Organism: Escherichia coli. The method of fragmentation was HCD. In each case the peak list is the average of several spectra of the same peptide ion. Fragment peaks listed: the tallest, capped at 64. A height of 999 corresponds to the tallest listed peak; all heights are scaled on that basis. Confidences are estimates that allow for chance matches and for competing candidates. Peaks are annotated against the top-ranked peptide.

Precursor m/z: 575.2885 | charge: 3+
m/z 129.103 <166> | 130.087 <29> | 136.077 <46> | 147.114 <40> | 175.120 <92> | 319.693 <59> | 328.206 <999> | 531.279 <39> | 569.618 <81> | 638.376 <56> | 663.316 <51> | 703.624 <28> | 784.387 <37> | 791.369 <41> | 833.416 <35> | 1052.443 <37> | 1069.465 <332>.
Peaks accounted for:
ion	m/z
imm(Y)	136.077
y1	175.120
y5-NH3(2+)	319.693
y5(2+)	328.206
y8(2+)	531.279
parent-NH3(3+)	569.618
y5-NH3	638.376
b5	663.316
y12(2+)	784.387
b6	791.369
b8-NH3	1052.443
b8	1069.465
Peptide: RFETEQYDPQRVR
Posterior probability: 90%
Other possibilities: none
Modifications: none | Calculated monoisotopic mass: 1722.8438 Da | Share of listed intensity explained: 86% | Bonds covered: 5 of 12 | Residues the ladder does not order: F2-E5, Y7-D8, P9-V12